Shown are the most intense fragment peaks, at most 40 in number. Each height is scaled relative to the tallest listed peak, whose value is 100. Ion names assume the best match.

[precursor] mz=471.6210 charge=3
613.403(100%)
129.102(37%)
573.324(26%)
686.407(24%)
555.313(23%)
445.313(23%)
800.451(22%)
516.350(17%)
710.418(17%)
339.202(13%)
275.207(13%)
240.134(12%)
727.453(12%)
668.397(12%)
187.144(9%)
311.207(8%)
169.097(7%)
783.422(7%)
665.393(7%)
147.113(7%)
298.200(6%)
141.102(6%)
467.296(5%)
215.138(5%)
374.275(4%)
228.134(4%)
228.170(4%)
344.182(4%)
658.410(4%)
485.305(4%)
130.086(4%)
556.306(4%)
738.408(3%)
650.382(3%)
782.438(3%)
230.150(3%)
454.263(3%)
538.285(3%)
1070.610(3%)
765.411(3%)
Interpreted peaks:
147.113 y1
275.207 y2
374.275 y3
445.313 y4
516.350 y5
613.403 y6
727.453 y7
230.150 b2
573.324 b5
686.407 b6
800.451 b7
129.102 y1-H2O
130.086 y1-NH3
710.418 y7-NH3
454.263 b4-H2O
555.313 b5-H2O
668.397 b6-H2O
782.438 b7-H2O
783.422 b7-NH3
658.410 a6
141.102 internal-PA-CO
169.097 internal-PA
187.144 internal-TI-CO
215.138 internal-TI
228.134 internal-LN
228.170 internal-VK
240.134 internal-PAA
339.202 internal-PAAV
344.182 internal-TIE
467.296 internal-PAAVK
Call: KTIETLNPAAVKK
Estimated probability: 0.99
Other possibilities: nothing close
Chemical formula: C63H113N17O19
Precursor error: +0.9 ppm
Matched intensity: 91%
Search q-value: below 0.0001
Species: Sordaria macrospora

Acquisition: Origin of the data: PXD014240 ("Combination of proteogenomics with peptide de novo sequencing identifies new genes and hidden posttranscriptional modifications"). The sample originates from Sordaria macrospora. Digest: trypsin.